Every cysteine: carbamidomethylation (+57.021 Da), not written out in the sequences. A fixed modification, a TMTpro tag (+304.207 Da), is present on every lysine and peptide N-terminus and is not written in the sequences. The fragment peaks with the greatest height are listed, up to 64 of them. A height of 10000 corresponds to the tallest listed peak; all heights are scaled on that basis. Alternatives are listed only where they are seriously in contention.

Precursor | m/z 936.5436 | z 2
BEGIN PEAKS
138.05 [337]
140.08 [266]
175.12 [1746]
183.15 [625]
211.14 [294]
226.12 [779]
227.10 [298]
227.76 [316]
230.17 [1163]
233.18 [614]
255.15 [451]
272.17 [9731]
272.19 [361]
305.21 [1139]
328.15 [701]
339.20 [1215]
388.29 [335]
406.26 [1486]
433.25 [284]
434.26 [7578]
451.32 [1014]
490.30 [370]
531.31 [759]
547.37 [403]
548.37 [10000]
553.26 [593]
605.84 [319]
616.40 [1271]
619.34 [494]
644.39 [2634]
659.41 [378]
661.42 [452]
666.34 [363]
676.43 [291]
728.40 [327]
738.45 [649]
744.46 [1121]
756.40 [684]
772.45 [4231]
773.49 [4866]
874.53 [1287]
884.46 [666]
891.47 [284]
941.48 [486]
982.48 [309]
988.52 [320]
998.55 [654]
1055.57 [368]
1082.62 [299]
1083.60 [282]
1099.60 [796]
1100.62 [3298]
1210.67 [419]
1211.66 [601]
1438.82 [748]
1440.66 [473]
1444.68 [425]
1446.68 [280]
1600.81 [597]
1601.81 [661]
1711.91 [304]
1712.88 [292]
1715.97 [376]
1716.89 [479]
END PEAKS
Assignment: EPIQPETPQPK - 99%
Theoretical neutral mass: 1871.0650 Da
Mass error: +4.1 ppm
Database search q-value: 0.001
Taxon: Homo sapiens
Neutral mass: 1871.073 Da
Order not fixed by the main ion series: P5-E6
Labelled peaks: 548.37 (y2), 434.26 (b1), 773.49 (y4), 772.45 (b4), 1100.62 (y7), 644.39 (b3), 406.26 (a1), 874.53 (y5), 616.40 (a3), 339.20 (int PIQ), 305.21 (tag ion), 744.46 (a4), 451.32 (y1), 1099.60 (b7), 226.12 (int QP), 531.31 (b2), 1438.82 (y10), 328.15 (int PET), 998.55 (b6), 183.15 (int PI-CO), 1211.66 (y8-NH3), 553.26 (int PETPQ), 1210.67 (y8-H2O), 659.41 (y3-NH3), 666.34 (int PIQPET), 605.84 (y8-H2O 2+), 1082.62 (y7-H2O), 227.10 (int PE), 211.14 (int PI), 676.43 (y3), 1083.60 (y7-NH3)

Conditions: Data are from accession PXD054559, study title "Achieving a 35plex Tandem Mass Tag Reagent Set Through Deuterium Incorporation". The sample analysed here came from Homo sapiens. Conditions of this sample: material: cells. Protein digestion was performed with trypsin. Fragmentation: HCD.